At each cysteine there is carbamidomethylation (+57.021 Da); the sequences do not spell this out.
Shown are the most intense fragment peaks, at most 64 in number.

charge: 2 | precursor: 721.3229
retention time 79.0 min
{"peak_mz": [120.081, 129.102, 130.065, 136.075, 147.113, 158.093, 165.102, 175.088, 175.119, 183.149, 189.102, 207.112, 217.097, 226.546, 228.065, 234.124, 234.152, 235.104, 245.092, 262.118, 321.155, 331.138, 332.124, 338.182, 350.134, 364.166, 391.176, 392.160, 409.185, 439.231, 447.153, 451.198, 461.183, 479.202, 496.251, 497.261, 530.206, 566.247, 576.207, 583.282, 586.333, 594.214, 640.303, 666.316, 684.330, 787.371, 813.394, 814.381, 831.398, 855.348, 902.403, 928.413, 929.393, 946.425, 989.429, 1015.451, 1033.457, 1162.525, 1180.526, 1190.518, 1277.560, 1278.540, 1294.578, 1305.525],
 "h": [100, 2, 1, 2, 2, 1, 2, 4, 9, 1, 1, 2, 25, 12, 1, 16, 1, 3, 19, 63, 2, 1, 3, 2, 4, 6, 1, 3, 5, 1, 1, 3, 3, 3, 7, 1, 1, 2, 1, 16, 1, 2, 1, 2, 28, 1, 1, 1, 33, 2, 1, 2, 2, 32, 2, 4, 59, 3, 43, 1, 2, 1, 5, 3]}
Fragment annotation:
175.119,y1
338.182,y2
439.231,y3
496.251,y4
583.282,y5
684.330,y6
831.398,y7
946.425,y8
1033.457,y9
1180.526,y10
1294.578,y11
262.118,b2
409.185,b3
158.093,y1-NH3
321.155,y2-NH3
666.316,y6-H2O
813.394,y7-H2O
928.413,y8-H2O
929.393,y8-NH3
1015.451,y9-H2O
1162.525,y10-H2O
245.092,b2-NH3
391.176,b3-H2O
392.160,b3-NH3
594.214,b5-NH3
234.124,a2
332.124,int(FSD-H2O)
350.134,int(FSD)
120.081,Imm-F
136.075,Imm-Y
Proposed sequence: FNFSDFTSGTYR
Conf.: 0.99
Lower-ranked matches: none found
Modifications: none
Molecular formula: C66H88N16O21
Calculated mass: 1440.6310 Da
Mass error: +0.2 ppm
Explained intensity: 83%
Bonds covered: 11 of 11
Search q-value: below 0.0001
Source protein: Uncharacterized protein (Ferpe_1343, H9UD27)
Position in protein: 723-734
Observed mass: 1440.631 Da
Peptide ends: one end was not made by the enzyme
Order not fixed by the main ion series: none

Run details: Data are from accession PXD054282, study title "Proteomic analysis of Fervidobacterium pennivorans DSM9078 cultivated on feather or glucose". Source organism: Fervidobacterium pennivorans DSM 9078. Peptides were produced with trypsin as the protease. Tandem mass spectra were obtained on Orbitrap Exploris 480.